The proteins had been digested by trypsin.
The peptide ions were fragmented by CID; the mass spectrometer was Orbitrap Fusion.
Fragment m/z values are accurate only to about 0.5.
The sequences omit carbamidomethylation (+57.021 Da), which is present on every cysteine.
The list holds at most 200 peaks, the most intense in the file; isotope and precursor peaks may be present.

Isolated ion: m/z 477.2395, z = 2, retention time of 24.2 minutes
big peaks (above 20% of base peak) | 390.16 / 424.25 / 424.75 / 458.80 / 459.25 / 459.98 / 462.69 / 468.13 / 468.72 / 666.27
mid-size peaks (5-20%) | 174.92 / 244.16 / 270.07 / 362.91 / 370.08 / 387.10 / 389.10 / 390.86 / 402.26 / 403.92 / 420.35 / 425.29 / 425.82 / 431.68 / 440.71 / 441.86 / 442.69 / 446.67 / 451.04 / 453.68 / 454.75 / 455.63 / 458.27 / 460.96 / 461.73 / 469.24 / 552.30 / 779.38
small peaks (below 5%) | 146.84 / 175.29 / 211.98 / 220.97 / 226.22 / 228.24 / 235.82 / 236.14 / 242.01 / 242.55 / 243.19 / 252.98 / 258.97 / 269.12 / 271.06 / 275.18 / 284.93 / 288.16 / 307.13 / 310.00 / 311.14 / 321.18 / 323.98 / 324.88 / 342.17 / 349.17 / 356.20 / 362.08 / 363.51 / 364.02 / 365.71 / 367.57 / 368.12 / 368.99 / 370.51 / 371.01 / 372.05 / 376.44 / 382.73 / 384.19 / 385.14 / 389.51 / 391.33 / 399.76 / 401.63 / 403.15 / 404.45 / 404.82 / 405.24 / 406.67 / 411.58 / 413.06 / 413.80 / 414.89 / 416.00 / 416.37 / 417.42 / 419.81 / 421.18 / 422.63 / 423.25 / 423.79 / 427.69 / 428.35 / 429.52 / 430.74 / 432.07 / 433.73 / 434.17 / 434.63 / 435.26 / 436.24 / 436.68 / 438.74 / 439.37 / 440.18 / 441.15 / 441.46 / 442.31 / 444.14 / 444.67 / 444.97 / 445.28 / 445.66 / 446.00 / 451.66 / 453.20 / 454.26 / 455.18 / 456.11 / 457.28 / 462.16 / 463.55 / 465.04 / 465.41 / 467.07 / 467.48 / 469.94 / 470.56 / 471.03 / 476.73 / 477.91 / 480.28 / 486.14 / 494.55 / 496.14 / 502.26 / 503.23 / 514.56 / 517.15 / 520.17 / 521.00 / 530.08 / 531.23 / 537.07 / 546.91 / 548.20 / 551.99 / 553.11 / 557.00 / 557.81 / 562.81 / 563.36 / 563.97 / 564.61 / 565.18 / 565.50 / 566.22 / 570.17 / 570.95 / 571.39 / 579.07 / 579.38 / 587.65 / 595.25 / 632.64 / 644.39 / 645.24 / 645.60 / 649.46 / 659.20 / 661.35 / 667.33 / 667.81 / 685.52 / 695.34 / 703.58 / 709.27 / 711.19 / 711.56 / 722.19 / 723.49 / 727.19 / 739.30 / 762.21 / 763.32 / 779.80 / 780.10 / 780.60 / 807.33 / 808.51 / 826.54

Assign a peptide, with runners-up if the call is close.
SSLNYNQK
Reliability: very high

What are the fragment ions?
b3-H2O (270.07), b4-H2O (384.19), b4-NH3 (385.14), y3 (389.10), y6++ (390.16), b4 (402.26), b4 iso1 (403.15), precursor-H2O++ (468.13), b5-NH3 (548.20), y4 (552.30), y4 iso1 (553.11), y5 (666.27), y5 iso1 (667.33), y6 (779.38), b7 (807.33)

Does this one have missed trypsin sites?
None.

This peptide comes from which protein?
F1C9.29 protein (F1C9.29, Q9S7R2), residues 45 to 52; the same sequence is also encoded elsewhere (other genes: 6).

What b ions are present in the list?
b4 and b7.